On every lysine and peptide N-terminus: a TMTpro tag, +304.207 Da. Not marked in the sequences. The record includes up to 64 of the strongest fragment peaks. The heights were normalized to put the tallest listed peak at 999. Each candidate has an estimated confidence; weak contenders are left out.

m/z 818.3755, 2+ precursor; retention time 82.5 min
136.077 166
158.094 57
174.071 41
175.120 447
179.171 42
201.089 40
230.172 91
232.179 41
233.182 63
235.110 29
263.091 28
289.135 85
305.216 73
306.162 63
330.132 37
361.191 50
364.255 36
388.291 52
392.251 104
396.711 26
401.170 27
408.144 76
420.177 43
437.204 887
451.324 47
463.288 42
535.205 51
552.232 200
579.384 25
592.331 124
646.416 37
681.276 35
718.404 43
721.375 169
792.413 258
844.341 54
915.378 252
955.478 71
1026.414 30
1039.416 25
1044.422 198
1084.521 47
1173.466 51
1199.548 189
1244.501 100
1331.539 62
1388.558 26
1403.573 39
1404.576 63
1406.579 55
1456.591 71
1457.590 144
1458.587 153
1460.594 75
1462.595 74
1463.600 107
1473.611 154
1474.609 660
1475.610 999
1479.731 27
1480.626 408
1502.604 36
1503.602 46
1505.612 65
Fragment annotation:
175.12	y1
306.16	y2
437.20	y3
552.23	y4
681.28	y5
844.34	y6
915.38	y7
1044.42	y8
1173.47	y9
1244.50	y10
392.25	b1
463.29	b2
592.33	b3
721.38	b4
792.41	b5
955.48	b6
1084.52	b7
1199.55	b8
158.09	y1-17
289.14	y2-17
420.18	y3-17
535.21	y4-17
1026.41	y8-18
364.26	a1
201.09	int(AE)
235.11	int(AY)
263.09	int(MM)
330.13	int(AEE)
401.17	int(AEEA)
408.14	int(YED)
136.08	imm. Y
305.22	tag ion
Assignment: SAEEAYEDMMR [high]
Molecular formula: C61[13C]7H107N15[15N]2O25S2
Calculated mass: 1634.7241 Da
Share of listed intensity explained: 51%
Cleavages seen: 10 of 10
From protein: Protein bassoon (Bsn, O88737)
Location: 1193-1203
Neutral mass: 1634.736 Da
Order taken from the database: none

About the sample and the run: Sample source (organism): Mus musculus. Sample conditions: run type: fraction series; material: neocortex; fraction: basic pH fraction 30. Proteins were cut into peptides with trypsin. Spectra from Orbitrap Exploris 480, fragmentation method HCD.